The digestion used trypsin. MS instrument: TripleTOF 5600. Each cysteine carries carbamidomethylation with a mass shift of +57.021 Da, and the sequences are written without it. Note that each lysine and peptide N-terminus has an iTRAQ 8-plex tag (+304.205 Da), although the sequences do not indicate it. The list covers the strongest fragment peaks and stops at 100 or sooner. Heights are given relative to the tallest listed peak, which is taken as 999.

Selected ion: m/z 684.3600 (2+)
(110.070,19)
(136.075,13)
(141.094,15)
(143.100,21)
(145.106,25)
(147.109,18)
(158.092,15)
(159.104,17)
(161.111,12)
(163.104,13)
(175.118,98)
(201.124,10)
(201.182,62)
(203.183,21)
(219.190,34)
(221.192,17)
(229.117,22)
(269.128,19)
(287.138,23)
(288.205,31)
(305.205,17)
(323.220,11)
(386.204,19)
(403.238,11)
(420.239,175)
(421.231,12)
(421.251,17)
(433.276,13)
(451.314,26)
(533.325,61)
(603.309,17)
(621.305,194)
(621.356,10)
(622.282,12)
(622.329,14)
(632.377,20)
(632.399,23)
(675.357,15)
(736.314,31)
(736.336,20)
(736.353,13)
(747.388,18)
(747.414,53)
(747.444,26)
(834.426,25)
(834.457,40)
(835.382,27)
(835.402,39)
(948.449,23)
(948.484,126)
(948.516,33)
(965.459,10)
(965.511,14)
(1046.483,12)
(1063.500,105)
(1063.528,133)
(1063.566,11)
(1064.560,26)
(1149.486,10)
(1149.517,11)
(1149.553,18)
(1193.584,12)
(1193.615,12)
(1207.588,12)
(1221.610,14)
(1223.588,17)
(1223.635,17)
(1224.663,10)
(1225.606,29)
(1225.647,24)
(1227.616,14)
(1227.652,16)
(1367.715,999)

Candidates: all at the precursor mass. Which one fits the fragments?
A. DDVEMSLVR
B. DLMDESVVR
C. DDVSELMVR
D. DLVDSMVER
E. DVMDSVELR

D; DLVDSMVER.

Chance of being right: 0.99
Ions assigned: 175.118 (y1); 403.238 (y3); 621.305 (y5); 736.336 (y6); 835.402 (y7); 948.484 (y8); 420.239 (b1); 533.325 (b2); 632.399 (b3); 747.414 (b4); 834.457 (b5); 1064.560 (b7); 1193.615 (b8); 158.092 (y1-NH3); 287.138 (y2-NH3); 386.204 (y3-NH3); 675.357 (precursor-H2O(2+)); 1367.715 (precursor)